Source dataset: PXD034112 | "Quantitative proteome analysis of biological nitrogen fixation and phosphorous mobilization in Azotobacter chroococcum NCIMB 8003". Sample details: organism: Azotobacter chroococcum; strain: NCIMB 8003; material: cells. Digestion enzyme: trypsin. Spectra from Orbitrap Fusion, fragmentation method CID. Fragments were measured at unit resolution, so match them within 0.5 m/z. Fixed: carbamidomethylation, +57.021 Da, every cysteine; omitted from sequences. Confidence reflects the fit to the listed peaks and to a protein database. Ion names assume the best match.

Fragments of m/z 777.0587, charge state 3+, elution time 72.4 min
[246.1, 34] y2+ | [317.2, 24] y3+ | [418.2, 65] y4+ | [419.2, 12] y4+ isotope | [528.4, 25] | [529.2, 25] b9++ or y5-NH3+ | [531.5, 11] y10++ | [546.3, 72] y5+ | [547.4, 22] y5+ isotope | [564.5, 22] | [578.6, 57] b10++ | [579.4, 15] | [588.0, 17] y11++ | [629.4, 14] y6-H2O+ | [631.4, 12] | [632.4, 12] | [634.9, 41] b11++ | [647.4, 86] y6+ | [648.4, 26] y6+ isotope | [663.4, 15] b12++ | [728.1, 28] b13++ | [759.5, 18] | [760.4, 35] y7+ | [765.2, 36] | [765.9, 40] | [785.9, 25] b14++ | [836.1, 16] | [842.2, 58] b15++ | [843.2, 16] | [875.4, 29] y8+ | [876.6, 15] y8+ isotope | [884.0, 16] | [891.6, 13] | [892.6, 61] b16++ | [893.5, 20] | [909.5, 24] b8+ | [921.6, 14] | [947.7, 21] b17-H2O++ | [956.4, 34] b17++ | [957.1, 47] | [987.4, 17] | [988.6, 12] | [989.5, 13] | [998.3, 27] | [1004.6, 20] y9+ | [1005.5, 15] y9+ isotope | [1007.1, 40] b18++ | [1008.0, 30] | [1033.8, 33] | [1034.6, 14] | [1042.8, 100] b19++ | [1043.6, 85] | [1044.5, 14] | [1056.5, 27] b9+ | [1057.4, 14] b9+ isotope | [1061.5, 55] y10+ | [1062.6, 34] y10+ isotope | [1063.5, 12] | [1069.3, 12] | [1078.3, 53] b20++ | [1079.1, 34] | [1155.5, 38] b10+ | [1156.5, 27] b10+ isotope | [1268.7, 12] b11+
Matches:
1. EIEDHDAVFVLGEDLTQTAAR 65%
2. DIEDHDAIFVLGEDLTQTAAR 30%